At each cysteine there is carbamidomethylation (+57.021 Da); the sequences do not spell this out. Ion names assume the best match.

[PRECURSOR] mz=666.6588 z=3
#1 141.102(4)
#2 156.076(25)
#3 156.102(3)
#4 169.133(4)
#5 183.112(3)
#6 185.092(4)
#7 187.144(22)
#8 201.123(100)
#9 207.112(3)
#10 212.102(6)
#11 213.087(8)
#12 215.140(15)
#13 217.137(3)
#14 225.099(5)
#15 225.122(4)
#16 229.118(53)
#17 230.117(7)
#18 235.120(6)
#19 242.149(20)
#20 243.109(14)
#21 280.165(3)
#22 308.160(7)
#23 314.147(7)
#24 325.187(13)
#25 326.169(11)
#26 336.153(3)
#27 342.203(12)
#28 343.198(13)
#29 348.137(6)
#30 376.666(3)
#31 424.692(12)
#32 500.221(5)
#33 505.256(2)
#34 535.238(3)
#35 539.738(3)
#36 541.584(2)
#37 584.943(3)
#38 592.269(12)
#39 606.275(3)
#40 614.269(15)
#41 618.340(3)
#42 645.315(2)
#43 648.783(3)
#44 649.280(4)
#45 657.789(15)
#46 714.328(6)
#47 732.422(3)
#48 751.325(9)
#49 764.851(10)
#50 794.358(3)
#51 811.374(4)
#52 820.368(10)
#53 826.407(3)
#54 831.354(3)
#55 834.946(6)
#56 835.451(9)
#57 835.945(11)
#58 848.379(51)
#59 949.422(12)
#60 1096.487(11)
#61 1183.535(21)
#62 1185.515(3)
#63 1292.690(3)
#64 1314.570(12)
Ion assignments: y1 +H (156.076); y2 +S (243.109); y3 +A (314.147); y4 +W (500.221); y5 +N (614.269); y6 +H (751.325); y7 +P (848.379); y7^2 (424.692); y8 +T (949.422); y9 +F (1096.487); y10 +S (1183.535); y10^2 (592.269); y11 +M (1314.570); y11^2 (657.789); y12^2 +I (714.328); y13^2 +T (764.851); b2 +DI (229.118); b3 +L (342.203); y2-H2O (225.099); y7-NH3 (831.354); y9-H2O^2 (539.738); y11-H2O^2 (648.783); y11-NH3^2 (649.280); y14-NH3^2 (820.368); a2 (201.123); TI-CO internal (187.144); TI internal (215.140); PH internal (235.120); LQ internal (242.149); LQT-H2O internal (325.187); SFT internal (336.153); LQT internal (343.198); PHNW internal (535.238); PHNWA internal (606.275)
Best match: DILQTIMSFTPHNWASH
How sure: 99%
Modified residues: none | Theoretical neutral mass: 1996.9465 Da | Precursor error: +4.0 ppm | Backbone bonds with an ion: 15 of 16 | Source protein: Mediator of RNA polymerase II transcription subunit 23 (MED23, Q9ULK4) | Organism: Homo sapiens | Order not shown by the fragments: D1-I2

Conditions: This sample is of Homo sapiens origin. Sample details: strain: LoVo. Dissociation method: HCD.